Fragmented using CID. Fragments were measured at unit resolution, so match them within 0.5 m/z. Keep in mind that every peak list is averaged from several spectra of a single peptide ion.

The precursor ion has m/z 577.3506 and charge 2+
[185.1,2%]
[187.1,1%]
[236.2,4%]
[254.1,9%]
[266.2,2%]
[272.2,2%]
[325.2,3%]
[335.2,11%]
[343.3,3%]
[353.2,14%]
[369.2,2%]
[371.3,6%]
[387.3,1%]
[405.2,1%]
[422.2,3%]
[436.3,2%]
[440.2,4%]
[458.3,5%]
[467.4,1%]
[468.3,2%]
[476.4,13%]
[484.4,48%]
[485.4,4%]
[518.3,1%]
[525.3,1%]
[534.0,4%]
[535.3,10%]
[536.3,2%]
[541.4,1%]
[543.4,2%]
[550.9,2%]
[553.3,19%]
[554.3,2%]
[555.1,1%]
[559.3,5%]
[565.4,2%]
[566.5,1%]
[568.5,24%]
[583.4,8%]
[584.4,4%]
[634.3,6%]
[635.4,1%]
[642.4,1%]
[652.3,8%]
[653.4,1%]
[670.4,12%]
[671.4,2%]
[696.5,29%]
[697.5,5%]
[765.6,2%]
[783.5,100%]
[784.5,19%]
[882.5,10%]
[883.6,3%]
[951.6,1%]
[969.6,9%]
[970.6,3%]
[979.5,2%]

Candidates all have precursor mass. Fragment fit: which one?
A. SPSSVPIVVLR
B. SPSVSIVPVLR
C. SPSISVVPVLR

B, sequence SPSVSIVPVLR. Matched ions (b and y): 11 for A, 14 for B and 11 for C.

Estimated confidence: secure, 99%
Identified fragments: b2 at 185.1, b3-18 at 254.1, a4 at 343.3, b4-18 at 353.2, y3-18 at 369.2, b4 at 371.3, y3 at 387.3, b5-18 at 440.2, b5 at 458.3, y9-18(2+) at 476.4, y4 at 484.4, y10(2+) at 534.0, b6-18 at 553.3, b6-18 iso1 at 554.3, y5-18 at 565.4, prec-18(2+) at 568.5, y5 at 583.4, y5 iso1 at 584.4, b7-18 at 652.3, b7-18 iso1 at 653.4, b7 at 670.4, b7 iso1 at 671.4, y6 at 696.5, y6 iso1 at 697.5, y7 at 783.5, y7 iso1 at 784.5, y8 at 882.5, y8 iso1 at 883.6, y9 at 969.6, y9 iso1 at 970.6